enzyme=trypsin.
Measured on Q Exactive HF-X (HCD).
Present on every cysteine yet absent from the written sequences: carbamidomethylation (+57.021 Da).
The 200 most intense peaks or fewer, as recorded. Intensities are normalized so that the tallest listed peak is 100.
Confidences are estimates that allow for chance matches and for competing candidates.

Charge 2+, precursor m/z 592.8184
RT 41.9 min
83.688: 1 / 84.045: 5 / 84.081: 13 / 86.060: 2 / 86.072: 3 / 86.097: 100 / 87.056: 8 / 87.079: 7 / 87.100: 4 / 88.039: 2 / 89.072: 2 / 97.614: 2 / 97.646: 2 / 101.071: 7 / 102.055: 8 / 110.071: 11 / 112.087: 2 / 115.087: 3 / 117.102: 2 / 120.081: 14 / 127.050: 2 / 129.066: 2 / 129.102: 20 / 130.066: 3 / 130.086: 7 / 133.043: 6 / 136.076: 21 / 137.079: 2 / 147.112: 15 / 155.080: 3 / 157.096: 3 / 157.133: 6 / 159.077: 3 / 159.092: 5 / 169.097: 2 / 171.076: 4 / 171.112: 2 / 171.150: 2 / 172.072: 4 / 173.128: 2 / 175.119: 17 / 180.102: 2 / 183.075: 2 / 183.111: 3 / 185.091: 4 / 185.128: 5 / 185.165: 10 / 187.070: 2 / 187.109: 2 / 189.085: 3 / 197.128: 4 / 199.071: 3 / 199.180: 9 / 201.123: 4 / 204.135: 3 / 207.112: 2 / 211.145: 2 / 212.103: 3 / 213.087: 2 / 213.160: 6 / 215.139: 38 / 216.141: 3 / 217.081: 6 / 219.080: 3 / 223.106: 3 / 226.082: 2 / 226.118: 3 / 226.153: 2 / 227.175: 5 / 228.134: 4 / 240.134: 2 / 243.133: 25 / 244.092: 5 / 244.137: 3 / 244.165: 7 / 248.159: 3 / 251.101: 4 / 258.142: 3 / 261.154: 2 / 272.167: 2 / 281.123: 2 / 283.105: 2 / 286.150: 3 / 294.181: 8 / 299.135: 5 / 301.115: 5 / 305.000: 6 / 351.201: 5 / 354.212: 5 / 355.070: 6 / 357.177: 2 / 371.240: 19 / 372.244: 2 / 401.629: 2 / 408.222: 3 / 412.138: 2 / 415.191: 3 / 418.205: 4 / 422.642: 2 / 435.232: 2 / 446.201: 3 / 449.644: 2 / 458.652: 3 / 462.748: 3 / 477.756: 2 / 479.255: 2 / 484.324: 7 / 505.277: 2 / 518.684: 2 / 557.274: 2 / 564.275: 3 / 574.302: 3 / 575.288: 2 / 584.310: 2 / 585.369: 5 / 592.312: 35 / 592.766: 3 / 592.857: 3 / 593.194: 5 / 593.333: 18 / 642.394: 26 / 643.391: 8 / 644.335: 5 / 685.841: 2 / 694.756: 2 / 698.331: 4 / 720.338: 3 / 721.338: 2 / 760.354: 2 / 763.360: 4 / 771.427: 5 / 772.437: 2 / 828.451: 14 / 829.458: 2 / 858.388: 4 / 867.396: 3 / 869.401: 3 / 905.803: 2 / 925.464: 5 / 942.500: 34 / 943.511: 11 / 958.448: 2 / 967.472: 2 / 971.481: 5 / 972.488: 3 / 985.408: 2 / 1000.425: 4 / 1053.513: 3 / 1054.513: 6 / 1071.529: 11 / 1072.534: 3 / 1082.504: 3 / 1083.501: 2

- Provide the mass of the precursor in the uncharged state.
  It comes to 1183.622 Da, via (m/z − 1.00728) × 2.

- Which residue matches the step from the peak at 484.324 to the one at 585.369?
  The gap equals 101.045 and corresponds to threonine (T), which has a residue mass of 101.048.

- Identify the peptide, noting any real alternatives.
  - IENGEGTLPVR [99%]

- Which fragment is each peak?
  84.05 is imm(E-18), 86.10 is imm(L/I), 87.06 is imm(N), 87.10 is imm(L/I) M+1, 102.06 is imm(E), 112.09 is imm(R-17), 159.08 is internal-GT, 172.07 is internal-NG, 175.12 is y1, 187.07 is internal-GE, 197.13 is internal-PV, 211.15 is internal-LP, 215.14 is a2, 216.14 is a2 M+1, 226.08 is internal-EN-18, 243.13 is b2, 244.09 is internal-EN, 244.14 is b2 M+1, 283.11 is internal-ENG-18, 301.12 is internal-ENG, 354.21 is y3-17, 357.18 is b3, 371.24 is y3, 372.24 is y3 M+1, 462.75 is y9-18^2, 484.32 is y4, 584.31 is precursor-17^2, 585.37 is y5, 642.39 is y6, 771.43 is y7, 772.44 is y7 M+1, 828.45 is y8, 829.46 is y8 M+1, 925.46 is y9-17, 942.50 is y9, 943.51 is y9 M+1, 1054.51 is y10-17

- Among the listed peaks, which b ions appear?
  b2 and b3.

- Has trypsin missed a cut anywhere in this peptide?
  No missed cleavages.